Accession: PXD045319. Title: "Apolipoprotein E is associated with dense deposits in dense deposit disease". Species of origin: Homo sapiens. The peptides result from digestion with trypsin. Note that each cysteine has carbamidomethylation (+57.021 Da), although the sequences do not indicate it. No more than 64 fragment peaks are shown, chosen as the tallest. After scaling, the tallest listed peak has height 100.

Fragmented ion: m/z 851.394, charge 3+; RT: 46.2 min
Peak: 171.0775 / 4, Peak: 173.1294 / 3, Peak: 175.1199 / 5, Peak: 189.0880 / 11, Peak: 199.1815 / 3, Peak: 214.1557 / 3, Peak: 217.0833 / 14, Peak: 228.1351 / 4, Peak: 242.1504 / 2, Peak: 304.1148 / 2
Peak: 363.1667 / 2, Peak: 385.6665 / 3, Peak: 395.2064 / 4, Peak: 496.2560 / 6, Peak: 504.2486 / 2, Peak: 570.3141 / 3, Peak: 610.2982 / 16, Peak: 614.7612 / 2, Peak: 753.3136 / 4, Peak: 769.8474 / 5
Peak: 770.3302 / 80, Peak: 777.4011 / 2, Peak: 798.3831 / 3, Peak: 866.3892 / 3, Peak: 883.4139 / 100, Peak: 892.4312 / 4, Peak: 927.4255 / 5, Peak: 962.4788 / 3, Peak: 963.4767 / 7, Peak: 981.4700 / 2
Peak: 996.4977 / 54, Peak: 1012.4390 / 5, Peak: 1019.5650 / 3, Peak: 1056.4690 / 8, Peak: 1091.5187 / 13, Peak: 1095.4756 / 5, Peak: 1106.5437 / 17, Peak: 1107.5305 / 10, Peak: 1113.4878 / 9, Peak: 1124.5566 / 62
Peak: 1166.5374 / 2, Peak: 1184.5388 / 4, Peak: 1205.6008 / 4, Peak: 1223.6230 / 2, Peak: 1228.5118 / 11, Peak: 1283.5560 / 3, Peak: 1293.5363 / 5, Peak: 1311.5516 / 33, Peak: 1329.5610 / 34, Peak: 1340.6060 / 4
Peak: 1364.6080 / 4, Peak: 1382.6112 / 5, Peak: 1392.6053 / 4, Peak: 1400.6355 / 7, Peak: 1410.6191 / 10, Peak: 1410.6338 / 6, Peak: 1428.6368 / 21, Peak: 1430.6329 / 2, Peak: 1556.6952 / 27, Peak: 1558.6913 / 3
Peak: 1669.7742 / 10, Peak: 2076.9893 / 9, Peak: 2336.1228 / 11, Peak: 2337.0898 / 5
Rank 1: SESSGQTHLEGDTVQIICNTGYR
Confidence in the match: 0.99
Modifications: only the fixed ones | Formula: C104H166N32O41S | Theoretical neutral mass: 2551.1609 Da | Precursor neutral mass: 2551.160 Da | Specificity: one end was not made by the enzyme
Peak labels:
m/z 175.12: y1
m/z 189.09: a2
m/z 214.16: internal-QI-CO
m/z 217.08: b2
m/z 228.14: internal-VQ
m/z 242.15: internal-QI
m/z 304.11: b3
m/z 385.67: y6^2
m/z 395.21: y3
m/z 496.26: y4
m/z 610.30: y5
m/z 614.76: b12^2
m/z 769.85: b15-H2O^2
m/z 770.33: y6
m/z 866.39: y7-NH3
m/z 883.41: y7
m/z 927.43: b9
m/z 996.50: y8
m/z 1056.47: b10
m/z 1095.48: b11-H2O
m/z 1106.54: y9-H2O
m/z 1107.53: y9-NH3
m/z 1113.49: b11
m/z 1124.56: y9
m/z 1223.62: y10
m/z 1228.51: b12
m/z 1311.55: b13-H2O
m/z 1329.56: b13
m/z 1400.64: a14
m/z 1410.62: b14-H2O
m/z 1428.64: b14
m/z 1556.70: b15
m/z 1669.77: b16
m/z 2336.12: y21